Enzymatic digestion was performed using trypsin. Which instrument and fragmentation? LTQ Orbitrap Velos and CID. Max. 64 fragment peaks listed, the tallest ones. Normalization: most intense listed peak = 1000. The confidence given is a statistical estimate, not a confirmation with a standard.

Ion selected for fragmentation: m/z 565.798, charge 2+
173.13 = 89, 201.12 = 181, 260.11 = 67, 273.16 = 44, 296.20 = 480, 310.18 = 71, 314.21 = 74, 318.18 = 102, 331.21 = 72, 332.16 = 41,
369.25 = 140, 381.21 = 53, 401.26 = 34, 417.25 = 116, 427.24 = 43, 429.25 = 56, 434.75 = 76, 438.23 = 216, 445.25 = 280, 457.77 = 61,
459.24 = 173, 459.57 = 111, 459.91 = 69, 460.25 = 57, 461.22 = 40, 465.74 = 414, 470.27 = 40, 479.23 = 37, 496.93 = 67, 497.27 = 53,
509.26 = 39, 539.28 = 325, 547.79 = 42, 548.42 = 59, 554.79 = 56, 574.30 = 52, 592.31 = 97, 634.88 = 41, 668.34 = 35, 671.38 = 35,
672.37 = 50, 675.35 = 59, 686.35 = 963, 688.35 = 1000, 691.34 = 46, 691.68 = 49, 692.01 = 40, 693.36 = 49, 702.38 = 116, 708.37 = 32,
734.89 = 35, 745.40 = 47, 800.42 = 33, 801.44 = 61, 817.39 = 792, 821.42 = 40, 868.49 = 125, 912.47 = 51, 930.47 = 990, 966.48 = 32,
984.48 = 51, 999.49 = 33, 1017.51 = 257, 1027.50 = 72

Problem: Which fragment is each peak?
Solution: 173.13 -> a2; 201.12 -> b2; 296.20 -> b3-H2O; 310.18 -> y2; 314.21 -> b3; 332.16 -> SLM internal; 381.21 -> y3; 417.25 -> a4; 427.24 -> b4-H2O; 438.23 -> y4; 445.25 -> b4; 465.74 -> y8 2+; 479.23 -> SLMF internal; 509.26 -> y9 2+; 539.28 -> y5; 574.30 -> b5-H2O; 592.31 -> b5; 668.34 -> y6-H2O; 675.35 -> b6-H2O; 686.35 -> y6; 693.36 -> b6; 817.39 -> y7; 821.42 -> b8; 912.47 -> y8-H2O; 930.47 -> y8; 966.48 -> b9-H2O; 984.48 -> b9; 999.49 -> y9-H2O; 1017.51 -> y9

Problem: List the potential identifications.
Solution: ISLMFTGAYK
How sure: 0.99

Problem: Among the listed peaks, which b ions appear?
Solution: b2, b3, b4, b5, b6, b8 and b9.

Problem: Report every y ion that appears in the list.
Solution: y2, y3, y4, y5, y6, y7, y8 and y9.

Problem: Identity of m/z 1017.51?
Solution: What appears at m/z 1017.51 is y9, namely the last 9 residues (SLMFTGAYK), charge 1+.

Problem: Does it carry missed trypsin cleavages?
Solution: It has none.